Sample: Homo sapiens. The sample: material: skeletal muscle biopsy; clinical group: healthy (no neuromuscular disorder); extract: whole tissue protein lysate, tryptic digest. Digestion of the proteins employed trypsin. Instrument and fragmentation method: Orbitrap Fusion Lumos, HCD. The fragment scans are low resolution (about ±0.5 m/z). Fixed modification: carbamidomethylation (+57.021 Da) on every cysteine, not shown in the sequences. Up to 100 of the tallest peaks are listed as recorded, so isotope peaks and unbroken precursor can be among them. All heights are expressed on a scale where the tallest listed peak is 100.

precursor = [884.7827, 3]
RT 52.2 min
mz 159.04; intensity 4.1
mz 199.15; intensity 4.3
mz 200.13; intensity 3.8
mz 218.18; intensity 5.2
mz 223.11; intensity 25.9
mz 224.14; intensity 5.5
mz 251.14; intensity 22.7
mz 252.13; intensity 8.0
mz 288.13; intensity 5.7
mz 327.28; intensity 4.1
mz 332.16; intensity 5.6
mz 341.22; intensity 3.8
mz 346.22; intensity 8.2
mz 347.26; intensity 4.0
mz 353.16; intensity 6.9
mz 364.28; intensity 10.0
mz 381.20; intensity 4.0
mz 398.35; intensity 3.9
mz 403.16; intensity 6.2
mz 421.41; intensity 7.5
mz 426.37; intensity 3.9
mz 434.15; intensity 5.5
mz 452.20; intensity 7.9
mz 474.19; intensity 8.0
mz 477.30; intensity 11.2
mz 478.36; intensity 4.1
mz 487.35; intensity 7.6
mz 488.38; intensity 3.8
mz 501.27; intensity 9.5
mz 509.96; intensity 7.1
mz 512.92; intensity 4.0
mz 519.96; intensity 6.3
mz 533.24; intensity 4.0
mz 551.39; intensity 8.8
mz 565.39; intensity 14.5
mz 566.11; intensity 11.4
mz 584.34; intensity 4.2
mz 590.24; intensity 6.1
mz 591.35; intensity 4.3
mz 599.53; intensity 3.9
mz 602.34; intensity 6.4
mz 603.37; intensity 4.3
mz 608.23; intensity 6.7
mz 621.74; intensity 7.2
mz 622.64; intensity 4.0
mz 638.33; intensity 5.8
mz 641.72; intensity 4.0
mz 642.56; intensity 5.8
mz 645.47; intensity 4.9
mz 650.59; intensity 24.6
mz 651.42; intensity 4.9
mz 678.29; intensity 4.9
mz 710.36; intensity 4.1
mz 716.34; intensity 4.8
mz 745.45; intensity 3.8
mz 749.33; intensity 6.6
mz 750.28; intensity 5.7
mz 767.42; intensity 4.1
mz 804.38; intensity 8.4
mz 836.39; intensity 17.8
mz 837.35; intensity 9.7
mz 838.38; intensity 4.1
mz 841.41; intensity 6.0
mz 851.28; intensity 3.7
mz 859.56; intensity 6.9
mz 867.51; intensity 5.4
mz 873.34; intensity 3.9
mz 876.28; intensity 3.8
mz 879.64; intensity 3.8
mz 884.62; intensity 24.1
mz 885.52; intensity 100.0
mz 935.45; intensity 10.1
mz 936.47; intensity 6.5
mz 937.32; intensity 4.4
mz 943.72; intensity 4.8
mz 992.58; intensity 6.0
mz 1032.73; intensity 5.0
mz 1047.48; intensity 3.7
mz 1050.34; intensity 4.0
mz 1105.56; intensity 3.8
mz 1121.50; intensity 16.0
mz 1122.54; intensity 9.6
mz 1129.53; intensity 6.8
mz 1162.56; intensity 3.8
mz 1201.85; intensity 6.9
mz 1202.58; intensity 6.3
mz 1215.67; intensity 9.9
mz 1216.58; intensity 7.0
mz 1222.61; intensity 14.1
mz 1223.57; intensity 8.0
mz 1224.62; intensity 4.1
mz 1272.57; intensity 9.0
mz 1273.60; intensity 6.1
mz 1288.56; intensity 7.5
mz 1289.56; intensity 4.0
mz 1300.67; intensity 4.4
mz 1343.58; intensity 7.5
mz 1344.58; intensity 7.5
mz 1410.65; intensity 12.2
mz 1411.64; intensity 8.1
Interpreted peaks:
| m/z | ion |
|---|---|
| 218.18 | y2+ +AK |
| 332.16 | y3+ +N |
| 403.16 | y4+ +A |
| 474.19 | y5+ +A |
| 602.34 | y6+ +Q |
| 749.33 | y7+ +F |
| 836.39 | y8+ +S |
| 935.45 | y9+ +V |
| 1121.50 | y11+ +GE |
| 1222.61 | y12+ +T |
| 1410.65 | y14+ +GM |
| 1201.85 | y22++ |
| 251.14 | b2+ +HI |
| 477.30 | b4+ +LI |
| 841.41 | b7+ +LHN |
| 421.41 | b7++ |
| 501.27 | b8++ +C |
| 1129.53 | b9+ +Q |
| 565.39 | b9++ |
| 650.59 | b11++ +LG |
| 716.34 | b12++ +M |
| 859.56 | b15++ +TGE |
| 584.34 | y6-H2O+ |
| 1047.48 | y10-NH3+ |
| 346.22 | b3-H2O+ |
| 223.11 | a2+ |
| 364.28 | b3+ or b6++ |
| 478.36 | b4+ M+1 |
| 837.35 | y8+ M+1 |
| 936.47 | y9+ M+1 |
| 1122.54 | y11+ M+1 |
| 1223.57 | y12+ M+1 |
| 1411.64 | y14+ M+1 |
Proposed sequence: HILILHNCQLGMTGEVSFQAANAK 99%
Cleavages seen: 17 of 23
Protein: Titin (TTN, Q8WZ42)
Organism: Homo sapiens
Measured neutral mass: 2651.326 Da